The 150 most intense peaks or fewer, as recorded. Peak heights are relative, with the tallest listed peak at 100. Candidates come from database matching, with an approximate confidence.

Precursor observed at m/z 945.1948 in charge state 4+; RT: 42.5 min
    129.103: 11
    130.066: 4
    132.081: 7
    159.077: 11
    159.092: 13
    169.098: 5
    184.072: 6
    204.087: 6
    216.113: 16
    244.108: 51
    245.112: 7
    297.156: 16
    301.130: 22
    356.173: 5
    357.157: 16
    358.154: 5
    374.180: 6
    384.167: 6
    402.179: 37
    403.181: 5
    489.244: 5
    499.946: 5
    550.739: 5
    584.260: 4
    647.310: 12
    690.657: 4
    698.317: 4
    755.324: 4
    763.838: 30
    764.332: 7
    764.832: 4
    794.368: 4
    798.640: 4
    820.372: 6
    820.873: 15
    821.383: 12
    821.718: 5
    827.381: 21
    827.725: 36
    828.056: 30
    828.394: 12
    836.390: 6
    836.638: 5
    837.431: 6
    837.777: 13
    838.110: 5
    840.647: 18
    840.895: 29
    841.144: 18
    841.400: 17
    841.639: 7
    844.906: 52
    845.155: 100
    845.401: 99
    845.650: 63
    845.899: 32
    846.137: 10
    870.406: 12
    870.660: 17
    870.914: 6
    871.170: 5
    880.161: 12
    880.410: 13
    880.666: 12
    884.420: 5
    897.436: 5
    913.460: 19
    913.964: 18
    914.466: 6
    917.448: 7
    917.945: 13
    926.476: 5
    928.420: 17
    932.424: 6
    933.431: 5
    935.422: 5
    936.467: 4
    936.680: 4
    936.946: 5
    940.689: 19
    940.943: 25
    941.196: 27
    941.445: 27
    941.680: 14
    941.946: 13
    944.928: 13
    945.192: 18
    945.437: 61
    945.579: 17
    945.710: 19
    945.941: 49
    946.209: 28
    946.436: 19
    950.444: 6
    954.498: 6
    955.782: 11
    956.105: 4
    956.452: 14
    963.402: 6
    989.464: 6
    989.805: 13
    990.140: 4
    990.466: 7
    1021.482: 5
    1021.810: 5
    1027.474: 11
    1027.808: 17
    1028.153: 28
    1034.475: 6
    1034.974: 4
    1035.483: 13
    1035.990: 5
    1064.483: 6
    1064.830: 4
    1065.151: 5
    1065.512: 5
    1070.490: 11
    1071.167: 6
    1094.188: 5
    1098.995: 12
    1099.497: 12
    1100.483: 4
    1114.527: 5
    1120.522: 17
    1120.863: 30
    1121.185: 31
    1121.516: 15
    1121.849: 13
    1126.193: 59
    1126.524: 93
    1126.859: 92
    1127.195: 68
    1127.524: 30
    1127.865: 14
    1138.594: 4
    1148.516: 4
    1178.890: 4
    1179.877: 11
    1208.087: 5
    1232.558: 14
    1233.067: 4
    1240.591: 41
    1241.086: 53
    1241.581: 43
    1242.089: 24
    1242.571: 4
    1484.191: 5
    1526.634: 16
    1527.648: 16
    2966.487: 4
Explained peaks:
ion	m/z
y1-H2O	129.103
immonium W	159.092
a2	216.113
b2	244.108
b2 iso1	245.112
int PAQ	297.156
b3	301.130
a4	374.180
b4-H2O	384.167
b4	402.179
b4 iso1	403.181
y5	489.244
y11++	550.739
y7	647.310
b7	698.317
y15-NH3++	755.324
y15++	763.838
b8-H2O	794.368
y16++	820.372
y23+++	827.381
y17++	884.420
y18-H2O++	932.424
parent-H2O++++	940.689
parent-NH3++++	940.943
parent-NH3++++ iso1	941.196
parent-NH3++++ iso2	941.445
parent++++	945.192
parent++++ iso1	945.437
y27+++	955.782
y10	963.402
y28+++	989.464
y28+++ iso1	989.805
y28+++ iso2	990.140
y28+++ iso3	990.466
y29+++	1027.474
y29+++ iso1	1027.808
y19++	1034.475
y19++ iso1	1034.974
y20++	1098.995
y20++ iso1	1099.497
y11	1100.483
y32+++	1126.193
y32+++ iso1	1126.524
y32+++ iso2	1126.859
y32+++ iso3	1127.195
y21++	1148.516
y34+++	1178.890
y23++	1240.591
y23++ iso1	1241.086
y23++ iso2	1241.581
y23++ iso3	1242.089
y15	1526.634
y15 iso1	1527.648
Sequence: GWGTPAQNTGTNLPSVEWNKLPSNQHSNDSANGNGK [99%]
Modified residues: none; Calculated monoisotopic mass: 3776.7527 Da; Precursor error: -0.7 ppm; Bond coverage: 17 of 35; Source protein: Trinucleotide repeat-containing gene 6A protein (TNRC6A, Q8NDV7); Residues: 600-635; Species: Homo sapiens

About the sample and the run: The sample comes from Homo sapiens. Sample conditions: strain: HEK293T; medium: DMEM with 10% fetal calf serum and 2 mM glutamine; method: Q Exactive, HCD, label-free. Proteins were digested with trypsin. Frag. method: HCD.